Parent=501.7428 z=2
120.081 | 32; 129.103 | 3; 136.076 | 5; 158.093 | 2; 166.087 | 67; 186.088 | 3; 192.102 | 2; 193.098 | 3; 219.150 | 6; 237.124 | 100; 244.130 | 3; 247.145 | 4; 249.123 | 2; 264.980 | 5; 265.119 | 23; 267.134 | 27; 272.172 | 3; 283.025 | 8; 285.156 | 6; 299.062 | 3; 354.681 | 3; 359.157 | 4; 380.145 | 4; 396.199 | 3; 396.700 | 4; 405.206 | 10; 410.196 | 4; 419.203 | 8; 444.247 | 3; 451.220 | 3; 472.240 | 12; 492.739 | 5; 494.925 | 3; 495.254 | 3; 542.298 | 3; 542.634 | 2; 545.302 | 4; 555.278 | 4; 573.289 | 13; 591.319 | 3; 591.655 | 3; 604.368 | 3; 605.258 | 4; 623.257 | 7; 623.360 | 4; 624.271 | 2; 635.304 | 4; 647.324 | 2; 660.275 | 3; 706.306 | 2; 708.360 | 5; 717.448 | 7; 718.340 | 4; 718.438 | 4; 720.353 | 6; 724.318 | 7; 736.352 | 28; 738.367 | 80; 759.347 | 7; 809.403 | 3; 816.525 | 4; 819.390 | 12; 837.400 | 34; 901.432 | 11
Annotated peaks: 237.124 a2; 738.367 y6; 166.087 y1; 837.400 b7; 120.081 F immonium; 736.352 b6; 267.134 y2; 265.119 b2; 819.390 b7-H2O; 472.240 DKDI internal; 901.432 y7; 419.203 b7(2+); 720.353 y6-H2O; 136.076 Y immonium; 492.739 precursor-H2O(2+); 708.360 a6; 410.196 b7-H2O(2+); 718.340 b6-H2O; 380.145 b3; 605.258 b5-H2O; 359.157 DKD internal; 451.220 y7(2+); 809.403 a7; 244.130 DK internal; 249.123 y2-H2O
Peptide matches:
  TYDKDITF: 99%
Theoretical neutral mass: 1001.4706 Da
Share of listed intensity explained: 74%
Bonds covered: 5 of 7
Precursor neutral mass: 1001.471 Da
Stretches of unproven order: K4-I6

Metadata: Sampled organism(s): Homo sapiens. How were the ions fragmented? By HCD.